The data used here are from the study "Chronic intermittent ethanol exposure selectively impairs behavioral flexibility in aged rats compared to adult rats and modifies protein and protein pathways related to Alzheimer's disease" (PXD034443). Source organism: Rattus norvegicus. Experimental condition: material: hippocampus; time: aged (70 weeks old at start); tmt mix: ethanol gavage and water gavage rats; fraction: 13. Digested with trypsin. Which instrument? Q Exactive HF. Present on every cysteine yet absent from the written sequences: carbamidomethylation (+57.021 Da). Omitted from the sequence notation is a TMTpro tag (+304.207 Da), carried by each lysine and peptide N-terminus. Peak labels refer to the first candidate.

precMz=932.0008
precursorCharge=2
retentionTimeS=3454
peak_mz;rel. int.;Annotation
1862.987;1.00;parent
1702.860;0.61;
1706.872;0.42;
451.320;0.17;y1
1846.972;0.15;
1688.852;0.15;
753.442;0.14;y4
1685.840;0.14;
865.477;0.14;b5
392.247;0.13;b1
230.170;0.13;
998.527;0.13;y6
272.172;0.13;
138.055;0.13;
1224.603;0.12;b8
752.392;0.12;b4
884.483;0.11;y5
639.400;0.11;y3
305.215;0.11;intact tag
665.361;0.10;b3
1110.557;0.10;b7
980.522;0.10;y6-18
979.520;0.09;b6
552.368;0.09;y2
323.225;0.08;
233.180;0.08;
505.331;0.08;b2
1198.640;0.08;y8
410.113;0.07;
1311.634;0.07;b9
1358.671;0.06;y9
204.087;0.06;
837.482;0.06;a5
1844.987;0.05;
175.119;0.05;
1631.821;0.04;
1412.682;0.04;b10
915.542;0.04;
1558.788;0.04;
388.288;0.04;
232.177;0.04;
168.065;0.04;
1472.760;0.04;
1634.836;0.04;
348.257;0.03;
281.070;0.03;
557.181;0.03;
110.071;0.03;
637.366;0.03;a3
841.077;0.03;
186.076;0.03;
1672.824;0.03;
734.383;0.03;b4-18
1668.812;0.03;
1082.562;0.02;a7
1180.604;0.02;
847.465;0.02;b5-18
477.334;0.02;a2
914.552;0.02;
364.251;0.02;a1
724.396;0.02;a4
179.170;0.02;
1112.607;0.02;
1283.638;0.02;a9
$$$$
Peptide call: SLCSLNMNSTK
Confidence: very strong, 99%
Elemental formula: C65[13C]14H137N17[15N]4O25S2 | Intensity explained: 53% | Bond coverage: 10 of 10 | Residues whose order the peaks leave open: none